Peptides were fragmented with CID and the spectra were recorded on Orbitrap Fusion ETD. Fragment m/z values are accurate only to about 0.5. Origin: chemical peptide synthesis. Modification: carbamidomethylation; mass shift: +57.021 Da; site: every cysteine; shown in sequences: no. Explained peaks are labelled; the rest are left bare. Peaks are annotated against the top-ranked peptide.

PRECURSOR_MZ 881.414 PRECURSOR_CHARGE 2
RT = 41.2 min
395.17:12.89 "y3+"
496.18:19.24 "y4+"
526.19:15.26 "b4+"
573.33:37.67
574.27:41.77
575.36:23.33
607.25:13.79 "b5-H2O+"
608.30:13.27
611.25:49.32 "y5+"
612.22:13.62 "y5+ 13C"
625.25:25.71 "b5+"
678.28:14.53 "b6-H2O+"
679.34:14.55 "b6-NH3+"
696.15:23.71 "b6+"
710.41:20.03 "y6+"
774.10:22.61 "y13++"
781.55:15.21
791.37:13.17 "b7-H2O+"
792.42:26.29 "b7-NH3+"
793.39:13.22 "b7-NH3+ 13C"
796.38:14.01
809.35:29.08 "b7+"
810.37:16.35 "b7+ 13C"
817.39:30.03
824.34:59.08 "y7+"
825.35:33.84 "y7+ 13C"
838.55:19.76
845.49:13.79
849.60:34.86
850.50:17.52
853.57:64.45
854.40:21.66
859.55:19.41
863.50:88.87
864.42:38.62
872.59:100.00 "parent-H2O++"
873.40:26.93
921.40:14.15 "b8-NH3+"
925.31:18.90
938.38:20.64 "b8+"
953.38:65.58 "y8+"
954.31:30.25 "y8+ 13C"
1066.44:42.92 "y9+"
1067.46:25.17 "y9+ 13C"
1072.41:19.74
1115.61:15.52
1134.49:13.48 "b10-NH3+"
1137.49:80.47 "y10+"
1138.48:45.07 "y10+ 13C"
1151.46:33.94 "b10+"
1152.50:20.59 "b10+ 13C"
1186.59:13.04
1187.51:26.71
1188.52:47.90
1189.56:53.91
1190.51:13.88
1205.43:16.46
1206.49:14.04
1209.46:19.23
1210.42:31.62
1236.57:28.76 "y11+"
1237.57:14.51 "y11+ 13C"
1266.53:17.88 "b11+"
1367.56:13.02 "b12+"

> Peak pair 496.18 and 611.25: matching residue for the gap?
The peaks are 115.07 apart, matching aspartate (D) with residue mass 115.03.

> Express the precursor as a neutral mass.
The value is 1760.813 Da, the product of (m/z − 1.00728) and 2.

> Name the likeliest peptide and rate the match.
TNFYVALENVDTTM[+15.9949]K (high, 90%)